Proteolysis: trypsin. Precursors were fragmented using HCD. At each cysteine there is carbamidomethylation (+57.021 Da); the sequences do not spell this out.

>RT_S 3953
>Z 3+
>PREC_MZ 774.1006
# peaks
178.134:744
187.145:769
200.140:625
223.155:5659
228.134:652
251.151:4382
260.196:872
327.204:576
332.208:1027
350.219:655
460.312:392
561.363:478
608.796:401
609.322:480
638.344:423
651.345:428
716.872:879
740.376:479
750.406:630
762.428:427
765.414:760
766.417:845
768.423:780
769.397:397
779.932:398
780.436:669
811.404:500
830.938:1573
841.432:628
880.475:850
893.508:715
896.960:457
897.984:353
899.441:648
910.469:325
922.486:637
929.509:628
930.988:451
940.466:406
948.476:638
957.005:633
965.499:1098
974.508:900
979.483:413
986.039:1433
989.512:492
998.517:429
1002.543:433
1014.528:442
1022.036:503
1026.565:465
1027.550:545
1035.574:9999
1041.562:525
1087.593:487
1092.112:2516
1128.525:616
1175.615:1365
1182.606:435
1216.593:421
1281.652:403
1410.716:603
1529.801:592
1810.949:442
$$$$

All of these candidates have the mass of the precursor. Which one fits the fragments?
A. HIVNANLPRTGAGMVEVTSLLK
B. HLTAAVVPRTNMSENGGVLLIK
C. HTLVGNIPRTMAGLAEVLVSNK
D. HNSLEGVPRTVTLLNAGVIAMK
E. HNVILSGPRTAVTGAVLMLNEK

HIVNANLPRTGAGMVEVTSLLK, candidate A.

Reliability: 0.99
Fragment assignments: {"y2": 260.196, "y3++": 187.145, "y4": 460.312, "y5": 561.363, "y15++": 779.932, "y17++": 893.508, "y19++": 986.039, "y20++": 1035.574, "y21++": 1092.112, "b2": 251.151, "b3": 350.219, "b7": 762.428, "b13++": 651.345, "b14++": 716.872, "b15++": 766.417, "b16++": 830.938, "b17++": 880.475, "b18++": 930.988, "b19++": 974.508, "b21++": 1087.593, "y9-NH3": 1002.543, "y20-H2O++": 1026.565, "b3-H2O": 332.208, "b18-NH3++": 922.486, "b19-H2O++": 965.499, "b20-H2O++": 1022.036, "a2": 223.155, "precursor-NH3+++": 768.423, "internal NL-CO": 200.140, "internal NL": 228.134, "internal IVN": 327.204, "y15++ isotope": 780.436}